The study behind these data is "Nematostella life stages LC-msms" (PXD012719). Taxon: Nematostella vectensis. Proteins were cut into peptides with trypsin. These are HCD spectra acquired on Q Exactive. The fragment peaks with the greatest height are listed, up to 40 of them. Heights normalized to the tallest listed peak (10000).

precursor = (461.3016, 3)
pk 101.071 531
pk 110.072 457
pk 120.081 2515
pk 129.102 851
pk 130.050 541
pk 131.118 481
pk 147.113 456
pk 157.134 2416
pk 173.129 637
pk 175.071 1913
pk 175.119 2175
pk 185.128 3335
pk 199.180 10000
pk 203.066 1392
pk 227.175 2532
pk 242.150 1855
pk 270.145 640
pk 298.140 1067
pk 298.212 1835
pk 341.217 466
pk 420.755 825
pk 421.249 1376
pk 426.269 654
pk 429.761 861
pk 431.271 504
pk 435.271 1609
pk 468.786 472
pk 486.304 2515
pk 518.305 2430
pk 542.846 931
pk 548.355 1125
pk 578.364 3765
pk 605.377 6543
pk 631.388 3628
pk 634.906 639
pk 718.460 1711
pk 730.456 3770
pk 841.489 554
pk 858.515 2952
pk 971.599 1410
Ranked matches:
* LIALLQVLSQKR (99%)
PTMs: none
Precursor error: +0.9 ppm
Measured neutral mass: 1380.883 Da
Order taken from the database: Q10-K11
Fragment assignments:
101.07 immonium Q
157.13 int. IA-28
175.12 y1
185.13 int. IA
199.18 a2
227.18 b2
242.15 int. LQ
298.21 b3
341.22 int. LQV
420.76 y7-18^2+
421.25 y7-17^2+
426.27 int. ALLQ
429.76 y7^2+
431.27 y3
486.30 y8^2+
518.31 y4
542.85 y9^2+
578.36 y10^2+
631.39 y5
634.91 y11^2+
730.46 y6
841.49 y7-17
858.52 y7
971.60 y8